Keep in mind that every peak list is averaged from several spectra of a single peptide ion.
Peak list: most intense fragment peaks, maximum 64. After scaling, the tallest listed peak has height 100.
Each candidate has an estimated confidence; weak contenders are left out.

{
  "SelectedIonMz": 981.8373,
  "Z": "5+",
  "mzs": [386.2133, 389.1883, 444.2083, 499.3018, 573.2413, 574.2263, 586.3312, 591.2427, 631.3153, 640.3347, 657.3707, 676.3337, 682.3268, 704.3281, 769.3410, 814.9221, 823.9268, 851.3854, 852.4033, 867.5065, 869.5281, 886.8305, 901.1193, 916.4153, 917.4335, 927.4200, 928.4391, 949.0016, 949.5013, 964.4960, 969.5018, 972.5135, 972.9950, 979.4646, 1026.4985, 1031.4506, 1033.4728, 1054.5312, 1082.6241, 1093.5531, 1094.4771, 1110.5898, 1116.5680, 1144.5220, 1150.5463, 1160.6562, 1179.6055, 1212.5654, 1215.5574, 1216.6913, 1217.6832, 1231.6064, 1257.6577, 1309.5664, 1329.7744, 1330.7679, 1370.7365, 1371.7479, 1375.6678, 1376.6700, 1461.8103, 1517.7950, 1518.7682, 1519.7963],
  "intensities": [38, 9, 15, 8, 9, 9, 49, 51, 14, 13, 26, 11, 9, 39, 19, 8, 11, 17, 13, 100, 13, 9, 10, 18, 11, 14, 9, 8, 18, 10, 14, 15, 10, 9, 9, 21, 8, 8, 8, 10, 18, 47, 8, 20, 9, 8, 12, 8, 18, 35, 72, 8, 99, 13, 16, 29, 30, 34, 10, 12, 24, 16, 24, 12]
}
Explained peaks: y8 at 1031.4506, y9 at 1144.5220, y6 at 769.3410, y7 at 916.4153, y10 at 1215.5574, y7 isotope at 917.4335, y5 at 682.3268
Leading candidate: FQTTEYPTYKHDTSDYGFSYGAGLQFNPMEN(+0.98)VALDFSYEQSR
Est. probability: 0.30
Not ruled out: FQTTEYPTYKHDTSDYGFSYGAGLQFN(+0.98)PMENVALDFSYEQSR, probability 0.25
The doubt is over which residue is modified.

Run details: Origin (species): Escherichia coli. Fragmentation used: HCD.